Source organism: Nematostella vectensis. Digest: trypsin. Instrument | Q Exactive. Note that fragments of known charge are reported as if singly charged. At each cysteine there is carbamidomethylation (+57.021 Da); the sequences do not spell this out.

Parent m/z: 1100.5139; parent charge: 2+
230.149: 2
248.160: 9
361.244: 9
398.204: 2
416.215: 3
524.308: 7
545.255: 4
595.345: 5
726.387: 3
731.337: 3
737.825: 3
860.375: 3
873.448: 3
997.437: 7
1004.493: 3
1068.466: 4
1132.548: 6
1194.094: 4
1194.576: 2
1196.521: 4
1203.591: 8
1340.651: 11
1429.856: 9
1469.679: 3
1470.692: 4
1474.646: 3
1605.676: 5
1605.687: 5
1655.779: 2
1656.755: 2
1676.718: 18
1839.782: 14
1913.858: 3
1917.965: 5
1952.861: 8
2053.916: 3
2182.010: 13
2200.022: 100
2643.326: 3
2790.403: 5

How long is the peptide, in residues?
Residues: 18.

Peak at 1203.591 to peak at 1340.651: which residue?
Gap of 137.060 observed, consistent with residue mass 137.059 for histidine (H).

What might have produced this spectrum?
ASKEEWEHAQMFMAYLTK, high, 99%

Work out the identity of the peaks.
2200.022 [precursor], 1676.718 [b14], 1839.782 [b15], 1340.651 [y11], 248.160 [y2], 361.244 [y3], 1203.591 [y10], 1952.861 [b16], 524.308 [y4], 997.437 [b8], 1132.548 [y9], 595.345 [y5], 1605.687 [b13], 545.255 [b5], 1068.466 [b9], 1470.692 [y12 isotope], 1196.521 [b10], 731.337 [b6], 1004.493 [y8], 873.448 [y7], 1474.646 [b12], 860.375 [b7], 2053.916 [b17], 1469.679 [y12], 726.387 [y6], 416.215 [b4], 737.825 [b12++], 1913.858 [y15], 230.149 [y2-H2O], 1655.779 [y13], 398.204 [b4-H2O]

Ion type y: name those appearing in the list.
y2, y3, y4, y5, y6, y7, y8, y9, y10, y11, y12, y13 and y15.

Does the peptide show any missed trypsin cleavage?
1, located after K3.

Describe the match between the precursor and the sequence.
The mass error is +0.2 ppm, as the calculated m/z is 1100.5137.

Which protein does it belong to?
Ferritin (NEMVEDRAFT_v1g123261, A7SM22), residues 46 to 63.